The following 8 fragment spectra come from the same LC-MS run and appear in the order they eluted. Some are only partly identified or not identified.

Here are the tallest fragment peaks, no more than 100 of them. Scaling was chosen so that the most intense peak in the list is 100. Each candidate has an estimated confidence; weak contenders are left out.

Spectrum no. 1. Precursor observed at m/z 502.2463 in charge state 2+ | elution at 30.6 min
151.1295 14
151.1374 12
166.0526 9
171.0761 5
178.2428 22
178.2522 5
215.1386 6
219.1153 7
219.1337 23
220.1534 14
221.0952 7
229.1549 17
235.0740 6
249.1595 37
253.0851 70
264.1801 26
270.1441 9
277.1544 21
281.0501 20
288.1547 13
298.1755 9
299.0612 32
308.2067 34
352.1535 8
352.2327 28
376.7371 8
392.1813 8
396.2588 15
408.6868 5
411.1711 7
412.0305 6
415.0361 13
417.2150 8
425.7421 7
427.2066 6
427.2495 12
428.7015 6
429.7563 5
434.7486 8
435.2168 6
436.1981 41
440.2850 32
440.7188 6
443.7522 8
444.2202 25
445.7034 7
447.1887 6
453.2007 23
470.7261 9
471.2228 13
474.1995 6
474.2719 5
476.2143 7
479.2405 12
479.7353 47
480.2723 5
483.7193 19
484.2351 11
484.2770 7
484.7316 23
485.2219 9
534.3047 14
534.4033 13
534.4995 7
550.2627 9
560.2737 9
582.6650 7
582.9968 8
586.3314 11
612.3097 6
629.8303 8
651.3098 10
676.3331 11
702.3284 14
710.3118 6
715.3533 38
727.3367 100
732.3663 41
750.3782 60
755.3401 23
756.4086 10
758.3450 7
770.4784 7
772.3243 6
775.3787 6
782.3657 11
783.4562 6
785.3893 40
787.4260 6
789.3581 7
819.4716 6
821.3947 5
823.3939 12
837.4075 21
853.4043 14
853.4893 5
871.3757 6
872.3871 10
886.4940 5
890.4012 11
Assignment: unknown
Neutral mass: 1002.478 Da

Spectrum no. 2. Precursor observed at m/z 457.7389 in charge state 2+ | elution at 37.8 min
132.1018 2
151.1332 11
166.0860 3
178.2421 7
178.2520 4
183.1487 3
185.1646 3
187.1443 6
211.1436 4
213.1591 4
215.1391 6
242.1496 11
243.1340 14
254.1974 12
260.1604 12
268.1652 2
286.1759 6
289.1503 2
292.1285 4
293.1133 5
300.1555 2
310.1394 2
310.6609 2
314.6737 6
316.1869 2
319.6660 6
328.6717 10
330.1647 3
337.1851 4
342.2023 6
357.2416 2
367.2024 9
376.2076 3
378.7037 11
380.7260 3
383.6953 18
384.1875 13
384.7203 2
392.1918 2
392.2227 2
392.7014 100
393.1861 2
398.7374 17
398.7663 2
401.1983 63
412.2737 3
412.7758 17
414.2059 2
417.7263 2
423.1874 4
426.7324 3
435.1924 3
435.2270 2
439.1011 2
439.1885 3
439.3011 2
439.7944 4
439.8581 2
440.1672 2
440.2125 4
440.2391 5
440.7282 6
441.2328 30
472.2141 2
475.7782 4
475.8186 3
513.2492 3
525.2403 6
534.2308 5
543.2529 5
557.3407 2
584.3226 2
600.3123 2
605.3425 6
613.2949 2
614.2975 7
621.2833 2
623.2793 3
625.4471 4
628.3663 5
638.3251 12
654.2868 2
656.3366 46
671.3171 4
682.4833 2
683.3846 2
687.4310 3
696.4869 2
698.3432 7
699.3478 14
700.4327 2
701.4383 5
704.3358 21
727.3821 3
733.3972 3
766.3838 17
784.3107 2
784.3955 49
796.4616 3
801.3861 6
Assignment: LPGLSHQY 0.95
Modified residues: none
Monoisotopic mass: 913.4658 Da
Matched intensity: 17%
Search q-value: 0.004
Organism: Homo sapiens
Neutral mass: 913.463 Da
Residues whose order the peaks leave open: S5-H6
Matched peaks:
310.1394: y2
534.2308: y4
704.3358: y6
801.3861: y7
401.1983: y7++
211.1436: b2
268.1652: b3
605.3425: b6
733.3972: b7
367.2024: b7++
292.1285: y2-H2O
293.1133: y2-NH3
392.1918: y7-H2O++
183.1487: a2

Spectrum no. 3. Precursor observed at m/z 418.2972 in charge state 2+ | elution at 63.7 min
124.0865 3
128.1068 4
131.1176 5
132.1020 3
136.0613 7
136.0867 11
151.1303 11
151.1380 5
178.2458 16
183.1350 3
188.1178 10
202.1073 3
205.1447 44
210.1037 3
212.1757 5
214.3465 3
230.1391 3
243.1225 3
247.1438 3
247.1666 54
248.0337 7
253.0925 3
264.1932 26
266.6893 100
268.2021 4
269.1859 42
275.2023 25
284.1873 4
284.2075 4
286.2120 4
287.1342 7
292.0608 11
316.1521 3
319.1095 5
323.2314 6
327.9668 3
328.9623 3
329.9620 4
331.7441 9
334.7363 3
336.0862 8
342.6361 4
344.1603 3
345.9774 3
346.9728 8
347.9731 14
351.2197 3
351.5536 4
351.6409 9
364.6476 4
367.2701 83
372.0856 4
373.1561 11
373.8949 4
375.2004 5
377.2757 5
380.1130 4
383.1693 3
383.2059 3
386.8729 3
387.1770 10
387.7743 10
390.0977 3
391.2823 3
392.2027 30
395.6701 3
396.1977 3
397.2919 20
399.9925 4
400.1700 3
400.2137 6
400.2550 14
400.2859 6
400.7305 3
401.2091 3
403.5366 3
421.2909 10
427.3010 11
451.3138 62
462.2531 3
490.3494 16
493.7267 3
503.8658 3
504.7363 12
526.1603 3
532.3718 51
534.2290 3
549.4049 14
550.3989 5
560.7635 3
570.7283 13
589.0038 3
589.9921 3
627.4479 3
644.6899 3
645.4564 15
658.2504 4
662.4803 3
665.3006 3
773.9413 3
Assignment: not identified
Neutral mass: 834.580 Da

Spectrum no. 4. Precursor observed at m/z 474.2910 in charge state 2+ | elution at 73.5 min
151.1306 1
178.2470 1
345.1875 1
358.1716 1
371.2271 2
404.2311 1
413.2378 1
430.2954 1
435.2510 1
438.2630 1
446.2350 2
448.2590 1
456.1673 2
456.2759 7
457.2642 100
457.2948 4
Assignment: none found
Neutral mass: 946.567 Da

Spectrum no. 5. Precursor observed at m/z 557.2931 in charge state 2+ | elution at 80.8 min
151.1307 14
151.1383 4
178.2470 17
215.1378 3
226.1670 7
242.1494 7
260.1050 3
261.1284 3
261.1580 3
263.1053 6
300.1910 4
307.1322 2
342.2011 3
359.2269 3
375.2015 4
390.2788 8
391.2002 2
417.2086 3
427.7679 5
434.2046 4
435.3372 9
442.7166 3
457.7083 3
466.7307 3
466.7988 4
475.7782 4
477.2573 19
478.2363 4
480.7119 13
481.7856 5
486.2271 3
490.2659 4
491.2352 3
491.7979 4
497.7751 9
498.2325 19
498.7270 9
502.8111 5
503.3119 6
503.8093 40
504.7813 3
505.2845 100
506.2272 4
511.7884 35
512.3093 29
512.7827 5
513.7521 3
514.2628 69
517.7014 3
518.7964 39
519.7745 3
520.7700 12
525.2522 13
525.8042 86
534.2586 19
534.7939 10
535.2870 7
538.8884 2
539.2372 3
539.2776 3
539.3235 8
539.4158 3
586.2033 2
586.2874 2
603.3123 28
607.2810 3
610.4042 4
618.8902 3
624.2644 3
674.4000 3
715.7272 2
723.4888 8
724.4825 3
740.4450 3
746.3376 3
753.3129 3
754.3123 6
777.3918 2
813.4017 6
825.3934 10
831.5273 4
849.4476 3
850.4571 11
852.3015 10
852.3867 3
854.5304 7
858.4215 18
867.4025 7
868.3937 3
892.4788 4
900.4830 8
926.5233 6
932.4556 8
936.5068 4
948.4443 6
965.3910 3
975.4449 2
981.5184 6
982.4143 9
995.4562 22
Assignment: unassigned
Neutral mass: 1112.572 Da

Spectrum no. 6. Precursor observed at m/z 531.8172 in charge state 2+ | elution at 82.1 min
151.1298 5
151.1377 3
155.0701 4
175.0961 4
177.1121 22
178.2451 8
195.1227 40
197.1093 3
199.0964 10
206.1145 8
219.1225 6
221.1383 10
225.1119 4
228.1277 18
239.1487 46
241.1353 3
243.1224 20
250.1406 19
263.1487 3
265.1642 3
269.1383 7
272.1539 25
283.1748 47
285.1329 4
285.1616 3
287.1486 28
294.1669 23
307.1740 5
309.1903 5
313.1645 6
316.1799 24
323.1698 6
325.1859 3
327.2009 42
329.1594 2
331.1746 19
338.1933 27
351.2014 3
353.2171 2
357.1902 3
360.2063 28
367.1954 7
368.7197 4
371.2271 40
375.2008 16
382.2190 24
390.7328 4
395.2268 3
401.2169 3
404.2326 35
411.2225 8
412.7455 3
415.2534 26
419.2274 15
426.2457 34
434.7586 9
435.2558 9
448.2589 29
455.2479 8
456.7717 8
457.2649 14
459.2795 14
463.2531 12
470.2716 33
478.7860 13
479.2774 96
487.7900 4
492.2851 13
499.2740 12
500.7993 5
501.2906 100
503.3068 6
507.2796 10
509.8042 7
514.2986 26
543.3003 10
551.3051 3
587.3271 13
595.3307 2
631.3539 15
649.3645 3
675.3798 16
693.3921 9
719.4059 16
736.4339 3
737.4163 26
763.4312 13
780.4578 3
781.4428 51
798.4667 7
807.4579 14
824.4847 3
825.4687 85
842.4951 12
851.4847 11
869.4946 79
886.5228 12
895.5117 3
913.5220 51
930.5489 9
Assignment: no confident match
Neutral mass: 1061.620 Da

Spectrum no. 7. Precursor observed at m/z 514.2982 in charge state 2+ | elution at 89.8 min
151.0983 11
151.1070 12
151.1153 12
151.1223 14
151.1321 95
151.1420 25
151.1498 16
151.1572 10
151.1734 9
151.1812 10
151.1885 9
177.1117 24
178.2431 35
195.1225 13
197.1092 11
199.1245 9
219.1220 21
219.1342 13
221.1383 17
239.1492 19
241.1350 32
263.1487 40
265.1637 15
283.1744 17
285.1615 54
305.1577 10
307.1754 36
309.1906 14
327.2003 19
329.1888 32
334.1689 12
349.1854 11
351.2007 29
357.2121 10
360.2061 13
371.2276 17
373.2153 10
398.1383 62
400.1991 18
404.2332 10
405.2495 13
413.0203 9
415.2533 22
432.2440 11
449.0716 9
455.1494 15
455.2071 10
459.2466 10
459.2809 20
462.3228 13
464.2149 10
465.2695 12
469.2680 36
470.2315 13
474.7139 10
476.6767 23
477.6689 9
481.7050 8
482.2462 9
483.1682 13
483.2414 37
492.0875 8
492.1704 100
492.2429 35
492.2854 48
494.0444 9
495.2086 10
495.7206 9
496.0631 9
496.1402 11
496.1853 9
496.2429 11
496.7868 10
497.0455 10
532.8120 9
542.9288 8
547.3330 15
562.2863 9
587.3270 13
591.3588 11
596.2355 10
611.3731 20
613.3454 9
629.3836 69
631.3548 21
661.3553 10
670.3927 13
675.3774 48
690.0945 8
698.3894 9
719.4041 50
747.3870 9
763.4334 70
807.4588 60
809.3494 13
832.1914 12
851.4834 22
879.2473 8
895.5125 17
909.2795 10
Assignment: no peptide assigned
Neutral mass: 1026.582 Da

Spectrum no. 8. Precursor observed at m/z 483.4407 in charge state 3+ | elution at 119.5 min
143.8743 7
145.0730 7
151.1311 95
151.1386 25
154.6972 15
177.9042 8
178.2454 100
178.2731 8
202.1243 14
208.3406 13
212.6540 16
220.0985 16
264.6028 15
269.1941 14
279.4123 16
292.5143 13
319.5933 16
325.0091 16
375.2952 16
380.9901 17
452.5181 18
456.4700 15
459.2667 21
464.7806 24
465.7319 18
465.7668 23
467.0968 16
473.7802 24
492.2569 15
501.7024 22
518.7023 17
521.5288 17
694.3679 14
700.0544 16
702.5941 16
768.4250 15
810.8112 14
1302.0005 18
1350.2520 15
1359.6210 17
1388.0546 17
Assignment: unidentified
Neutral mass: 1447.300 Da

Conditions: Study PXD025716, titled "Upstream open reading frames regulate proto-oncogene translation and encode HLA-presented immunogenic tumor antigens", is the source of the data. The origin of the sample is Homo sapiens. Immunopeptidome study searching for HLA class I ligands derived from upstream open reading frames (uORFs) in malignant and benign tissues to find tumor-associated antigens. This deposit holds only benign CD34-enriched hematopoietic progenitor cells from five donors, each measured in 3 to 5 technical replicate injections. The sample: material: CD34-enriched hematopoietic progenitor cells from mobilized blood; clinical group: benign (no hematological malignancy); extract: HLA class I peptides (W6/32 immunoaffinity); method: nano-LC-MS/MS, Orbitrap Fusion Lumos, CID, positive. These are peptides measured without any protease digest. The data were collected using CID fragmentation.